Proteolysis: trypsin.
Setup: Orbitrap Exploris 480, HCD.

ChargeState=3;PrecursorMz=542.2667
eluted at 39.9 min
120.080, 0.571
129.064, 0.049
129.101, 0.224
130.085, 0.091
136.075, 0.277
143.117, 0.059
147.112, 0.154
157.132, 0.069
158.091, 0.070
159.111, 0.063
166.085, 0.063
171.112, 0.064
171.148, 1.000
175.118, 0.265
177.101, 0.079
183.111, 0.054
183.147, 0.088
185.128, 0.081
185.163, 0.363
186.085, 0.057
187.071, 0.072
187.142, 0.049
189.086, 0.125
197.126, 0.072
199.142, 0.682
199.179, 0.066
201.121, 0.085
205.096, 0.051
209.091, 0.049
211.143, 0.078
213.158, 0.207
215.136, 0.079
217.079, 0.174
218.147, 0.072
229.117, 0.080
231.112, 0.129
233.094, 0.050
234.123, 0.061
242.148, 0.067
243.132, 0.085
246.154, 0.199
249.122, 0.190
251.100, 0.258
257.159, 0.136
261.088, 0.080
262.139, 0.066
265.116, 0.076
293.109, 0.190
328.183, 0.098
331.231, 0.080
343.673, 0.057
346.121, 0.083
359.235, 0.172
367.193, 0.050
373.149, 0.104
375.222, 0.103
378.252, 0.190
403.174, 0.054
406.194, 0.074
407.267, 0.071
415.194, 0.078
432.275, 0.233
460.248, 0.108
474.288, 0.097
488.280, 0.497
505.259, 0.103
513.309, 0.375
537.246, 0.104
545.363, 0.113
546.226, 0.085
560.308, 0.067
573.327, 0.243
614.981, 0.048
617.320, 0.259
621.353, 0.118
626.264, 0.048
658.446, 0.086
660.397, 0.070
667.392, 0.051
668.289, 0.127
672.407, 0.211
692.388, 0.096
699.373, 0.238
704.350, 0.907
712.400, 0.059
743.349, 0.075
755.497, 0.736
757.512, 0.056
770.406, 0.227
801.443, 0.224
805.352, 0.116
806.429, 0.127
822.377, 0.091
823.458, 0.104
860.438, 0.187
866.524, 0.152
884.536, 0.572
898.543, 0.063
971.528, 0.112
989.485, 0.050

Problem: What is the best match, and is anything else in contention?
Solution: VLYEMEGVSEELAR
Confidence: near certain

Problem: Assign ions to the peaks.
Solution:
| m/z | ion |
|---|---|
| 175.118 | y1 |
| 246.154 | y2 |
| 359.235 | y3 |
| 488.280 | y4 |
| 617.320 | y5 |
| 704.350 | y6 |
| 860.438 | y8 |
| 989.485 | y9 |
| 213.158 | b2 |
| 505.259 | b4 |
| 158.091 | y1-NH3 |
| 343.673 | y6-H2O++ |
| 185.163 | a2 |
| 346.121 | int(SEE) |
| 406.194 | int(LYE) |
| 136.075 | imm(Y) |
Likely also present: VVEPLITLAK/2 at m/z 541.84, with y1 147.112, b2 199.142, y2 218.147, b3 328.183, y3 331.231, y4 432.275, y5 545.363, y6 658.446, y7 755.497, y8 884.536